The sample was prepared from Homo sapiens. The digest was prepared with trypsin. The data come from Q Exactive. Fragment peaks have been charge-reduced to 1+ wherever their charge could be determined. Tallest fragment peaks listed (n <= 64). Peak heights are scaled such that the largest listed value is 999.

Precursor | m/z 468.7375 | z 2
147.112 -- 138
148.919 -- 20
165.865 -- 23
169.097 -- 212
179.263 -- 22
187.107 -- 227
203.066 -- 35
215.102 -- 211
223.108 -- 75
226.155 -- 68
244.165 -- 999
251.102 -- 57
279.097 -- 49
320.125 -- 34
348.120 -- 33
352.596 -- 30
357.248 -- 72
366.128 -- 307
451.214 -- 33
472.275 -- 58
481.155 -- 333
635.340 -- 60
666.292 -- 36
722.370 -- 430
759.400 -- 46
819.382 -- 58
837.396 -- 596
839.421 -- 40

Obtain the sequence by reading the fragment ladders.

Precursor m/z 468.7375 at 2+ works out to 935.460 Da neutral mass.

y series, read from the C-terminus, starting from water plus a proton (19.018):
y1 147.112: +128.094 = K
y2 244.165: +97.053 = P
y3 357.248: +113.083 = L/I
y4 472.275: +115.027 = D
y5 635.340: +163.065 = Y
y6 722.370: +87.030 = S
y7 837.396: +115.026 = D
Going from the last y ion to the whole peptide (MH+): 99.07 = V

For the matched peptide, VDSYDIPK, the calculated mass is 935.460 Da. Note that the steps do not separate L from I.

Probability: 99%
Ions assigned:
| m/z | ion |
|---|---|
| 244.165 | y(2)+ |
| 837.396 | y(7)+ |
| 722.370 | y(6)+ |
| 481.155 | DSYD internal |
| 366.128 | DSY internal |
| 187.107 | a(2)+ |
| 215.102 | b(2)+ |
| 147.112 | y(1)+ |
| 223.108 | SY-CO internal |
| 357.248 | y(3)+ |
| 226.155 | y(2)-H2O+ |
| 635.340 | y(5)+ |
| 472.275 | y(4)+ |
| 819.382 | y(7)-H2O+ |
| 251.102 | SY internal |
| 279.097 | YD internal |
| 203.066 | DS internal |
| 348.120 | DSY-H2O internal |